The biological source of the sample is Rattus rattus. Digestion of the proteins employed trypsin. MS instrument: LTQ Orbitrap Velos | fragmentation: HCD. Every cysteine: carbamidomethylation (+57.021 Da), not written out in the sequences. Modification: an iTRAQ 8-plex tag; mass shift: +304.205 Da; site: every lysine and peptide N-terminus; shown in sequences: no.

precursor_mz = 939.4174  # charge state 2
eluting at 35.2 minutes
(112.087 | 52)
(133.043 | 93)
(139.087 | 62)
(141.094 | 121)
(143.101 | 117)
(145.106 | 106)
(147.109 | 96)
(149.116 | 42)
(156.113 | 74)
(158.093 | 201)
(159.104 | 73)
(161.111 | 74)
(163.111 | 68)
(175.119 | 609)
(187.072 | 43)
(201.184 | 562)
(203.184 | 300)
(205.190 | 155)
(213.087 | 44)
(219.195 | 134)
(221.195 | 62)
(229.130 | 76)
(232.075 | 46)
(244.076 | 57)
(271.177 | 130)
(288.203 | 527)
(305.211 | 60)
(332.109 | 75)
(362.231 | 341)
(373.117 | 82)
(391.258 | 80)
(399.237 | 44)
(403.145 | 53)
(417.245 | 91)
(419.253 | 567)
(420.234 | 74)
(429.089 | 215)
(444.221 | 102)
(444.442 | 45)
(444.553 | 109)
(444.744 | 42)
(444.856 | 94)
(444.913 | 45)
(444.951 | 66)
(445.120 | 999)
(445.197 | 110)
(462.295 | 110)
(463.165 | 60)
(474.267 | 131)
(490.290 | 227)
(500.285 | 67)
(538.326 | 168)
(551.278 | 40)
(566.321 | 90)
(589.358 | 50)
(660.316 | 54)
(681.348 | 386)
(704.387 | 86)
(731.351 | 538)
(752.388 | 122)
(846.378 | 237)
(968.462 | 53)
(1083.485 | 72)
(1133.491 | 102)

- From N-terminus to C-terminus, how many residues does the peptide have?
  A total of 14 residues.

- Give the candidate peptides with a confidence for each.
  {"GGFDATDDACM(+15.99)ELR": 0.99}

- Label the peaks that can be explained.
  y1 at 175.12, y2 at 288.20, y3 at 417.25, b1 at 362.23, b2 at 419.25, b3 at 566.32, b4 at 681.35, b5 at 752.39, b7 at 968.46, b8 at 1083.49, y1-17 at 158.09, y2-17 at 271.18, y3-18 at 399.24, y4-64 at 500.29, y5-64 at 660.32, y6-64 at 731.35, y7-64 at 846.38, y10-64 at 1133.49, a2 at 391.26, a3 at 538.33, internal-TDD at 332.11, internal-DATD at 403.15, immonium R-17 at 112.09, immonium C(cam) at 133.04, cleaved tag at 305.21

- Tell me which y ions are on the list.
  y1, y2 and y3.

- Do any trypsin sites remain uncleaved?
  None present.

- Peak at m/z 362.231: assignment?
  The ion b1 accounts for m/z 362.231: the first residue (G), charge 1+.

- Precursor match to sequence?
  The error is -1.9 ppm, given a calculated m/z of 939.4192.